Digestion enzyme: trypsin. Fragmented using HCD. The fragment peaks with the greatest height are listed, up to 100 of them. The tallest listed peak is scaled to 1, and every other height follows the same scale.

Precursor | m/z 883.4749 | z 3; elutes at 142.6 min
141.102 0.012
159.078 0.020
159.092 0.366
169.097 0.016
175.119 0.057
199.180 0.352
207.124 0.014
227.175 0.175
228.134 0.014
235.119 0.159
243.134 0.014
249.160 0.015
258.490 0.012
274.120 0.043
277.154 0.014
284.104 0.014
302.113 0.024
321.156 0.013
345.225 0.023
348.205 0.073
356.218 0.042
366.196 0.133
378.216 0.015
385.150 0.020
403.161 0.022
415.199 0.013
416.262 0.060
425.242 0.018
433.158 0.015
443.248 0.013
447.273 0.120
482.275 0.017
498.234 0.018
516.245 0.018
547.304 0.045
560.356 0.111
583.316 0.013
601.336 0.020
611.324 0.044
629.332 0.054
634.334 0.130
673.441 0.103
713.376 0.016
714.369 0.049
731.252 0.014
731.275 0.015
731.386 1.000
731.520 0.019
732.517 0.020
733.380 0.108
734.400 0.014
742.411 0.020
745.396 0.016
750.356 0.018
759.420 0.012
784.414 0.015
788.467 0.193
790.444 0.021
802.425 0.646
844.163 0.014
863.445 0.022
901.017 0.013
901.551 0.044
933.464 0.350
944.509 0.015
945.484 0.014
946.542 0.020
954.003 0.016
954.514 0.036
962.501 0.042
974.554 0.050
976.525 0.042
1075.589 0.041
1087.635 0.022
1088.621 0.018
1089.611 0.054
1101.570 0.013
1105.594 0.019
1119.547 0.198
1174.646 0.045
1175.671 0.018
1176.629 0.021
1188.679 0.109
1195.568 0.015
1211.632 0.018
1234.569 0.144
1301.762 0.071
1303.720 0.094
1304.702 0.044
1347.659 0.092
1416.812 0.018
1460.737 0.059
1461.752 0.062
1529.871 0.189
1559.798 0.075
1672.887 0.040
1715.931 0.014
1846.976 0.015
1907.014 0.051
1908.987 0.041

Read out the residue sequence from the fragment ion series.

A neutral mass of 2647.403 Da follows from the precursor at m/z 883.4749 with charge 3+.

y ions: C-terminus first, starting mass water plus a proton (19.018):
y1 175.119: +156.101 = R
y3 345.225: +170.106 = perhaps A + V, or G + L/I (order unknown)
y4 416.262: +71.037 = A
y5 547.304: +131.042 = M
y6 634.334: +87.030 = S
y7 731.386: +97.052 = P
y8 802.425: +71.039 = A
y9 933.464: +131.039 = M
y10 1119.547: +186.083 = W
y11 1234.569: +115.022 = D
y12 1347.659: +113.090 = L/I
y13 1460.737: +113.078 = L/I
y14 1559.798: +99.061 = V
y15 1672.887: +113.089 = L/I
y17 1907.014: +234.127 = perhaps H + P (order unknown)
From the last y ion up to MH+: 741.40 = a gap (residues unknown)

b-ion ladder, read starting at the N-terminus, from a single proton (1.007):
b2 227.175: +226.168 = a gap consistent with L/I + L/I
b3 356.218: +129.043 = E
b4 443.248: +87.030 = S
b5 629.332: +186.084 = W
b6 742.411: +113.079 = L/I
b8 976.525: +234.114 = perhaps A + Y, or F + S, or H + P (order unknown)
b9 1089.611: +113.086 = L/I
b10 1188.679: +99.068 = V
b11 1301.762: +113.083 = L/I
b13 1529.871: +228.109 = perhaps D + L/I, or E + V, or M + P (order unknown)
b14 1715.931: +186.060 = W
b15 1846.976: +131.045 = M

Together the steps give [gap 226.168]ESWL[gap 234.114]LVLLDWMAPSMA[gap 170.106]R, with each open stretch written as its mass. Leu and Ile weigh the same, so both are written L.

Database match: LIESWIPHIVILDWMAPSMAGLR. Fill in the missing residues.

226.168 Da is LI, whose residues add up to 226.168.
234.114 Da is PH, whose residues add up to 234.112.
170.106 Da is GL, whose residues add up to 170.106.
Its calculated mass is 2647.402 Da, and the precursor gives 2647.403.

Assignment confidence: near certain
Peak assignments:
internal AP-CO 141.102
imm. W 159.092
internal AP 169.097
y1 175.119
a2 199.180
internal PH-CO 207.124
b2 227.175
internal PH 235.119
internal IE 243.134
internal SW 274.120
internal DW 302.113
y3 345.225
internal IPH 348.205
b3 356.218
y7 2+ 366.196
internal ESW-H2O 385.150
internal ESW 403.161
internal LDW 415.199
y4 416.262
b4-H2O 425.242
b4 443.248
internal PHIV 447.273
internal IESW 516.245
y5 547.304
internal PHIVI 560.356
a5 601.336
b5-H2O 611.324
b5 629.332
y6 634.334
internal PHIVIL 673.441
y7-H2O 713.376
y7-NH3 714.369
y7 731.386
b6 742.411
y8-H2O 784.414
y8 802.425
y9 933.464
y17-NH3 2+ 945.484
y17 2+ 954.003
b8 976.525
b9 1089.611
y10 1119.547
b10 1188.679
y21 2+ 1211.632
y11 1234.569
b11 1301.762
y12 1347.659
y13 1460.737
y13 isotope 1461.752
b13 1529.871
y14 1559.798
y15 1672.887
b14 1715.931
b15 1846.976
y17 1907.014